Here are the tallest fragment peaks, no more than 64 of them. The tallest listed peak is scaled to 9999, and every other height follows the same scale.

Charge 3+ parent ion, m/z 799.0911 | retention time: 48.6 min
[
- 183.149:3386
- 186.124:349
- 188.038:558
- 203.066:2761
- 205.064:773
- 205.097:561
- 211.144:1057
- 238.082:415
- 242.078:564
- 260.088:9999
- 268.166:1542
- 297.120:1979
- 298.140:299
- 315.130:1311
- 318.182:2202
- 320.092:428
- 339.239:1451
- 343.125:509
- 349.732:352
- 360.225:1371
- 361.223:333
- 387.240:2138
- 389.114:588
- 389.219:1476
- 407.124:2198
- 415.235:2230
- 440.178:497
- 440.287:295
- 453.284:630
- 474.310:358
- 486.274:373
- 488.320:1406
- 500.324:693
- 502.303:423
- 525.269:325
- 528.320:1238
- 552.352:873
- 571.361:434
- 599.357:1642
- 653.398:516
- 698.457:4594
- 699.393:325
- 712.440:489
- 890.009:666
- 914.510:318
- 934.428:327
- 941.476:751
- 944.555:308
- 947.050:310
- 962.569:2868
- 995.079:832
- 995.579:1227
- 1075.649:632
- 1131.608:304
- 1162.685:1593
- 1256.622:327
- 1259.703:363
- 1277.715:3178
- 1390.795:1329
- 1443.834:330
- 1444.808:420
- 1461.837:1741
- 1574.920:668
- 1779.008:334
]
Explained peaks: 360.23 y3+, 488.32 y4+, 698.46 y6+, 349.73 y6++, 962.57 y8+, 1075.65 y9+, 1162.69 y10+, 1277.72 y11+, 1390.80 y12+, 1461.84 y13+, 1574.92 y14+, 1779.01 y16+, 890.01 y16++, 995.08 y18++, 203.07 b2+, 260.09 b3+, 407.12 b4+, 934.43 b9+, 944.56 y8-H2O+, 1259.70 y11-H2O+, 1443.83 y13-H2O+, 1444.81 y13-NH3+, 242.08 b3-H2O+, 343.13 b4-CH4SO+, 389.11 b4-H2O+, 440.18 b5-CH4SO+, 941.48 b10-CH4SO+, 1256.62 b13-CH4SO+, 183.15 int PI-CO, 205.06 int GM[Oxidation], 205.10 int GF, 211.14 int PI, 268.17 int PIG, 318.18 int IGF, 320.09 int DGM[Oxidation], 339.24 int PIK, 389.22 int GFIA, 415.24 int PIGF, 440.29 int TPIK, 453.28 int PIKN, 528.32 int PIGFI, 552.35 int PIKNV, 599.36 int PIGFIA, 995.58 y18++ isotope
Interpretation: SDGM[Oxidation]PIGFIAIDSIYTPIKNVK (confident)
Mods: oxidation on M4
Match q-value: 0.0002
From protein: DNA-directed RNA polymerase subunit alpha (rpoA, Q8KAJ8)
Organism: Chlorobaculum tepidum
Precursor neutral mass: 2394.251 Da
Order taken from the database: S1-D2, P5-I6, G7-F8, Y15-T16, P17-I18, N20-K22

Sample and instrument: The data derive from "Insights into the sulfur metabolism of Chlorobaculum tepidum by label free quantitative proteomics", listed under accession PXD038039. The sample was sourced from Chlorobaculum tepidum TLS. Sample details: material: extracellular sulfur globules; time: 40 hours post incubation. Proteins were proteolysed with trypsin. Precursor fragmentation: HCD.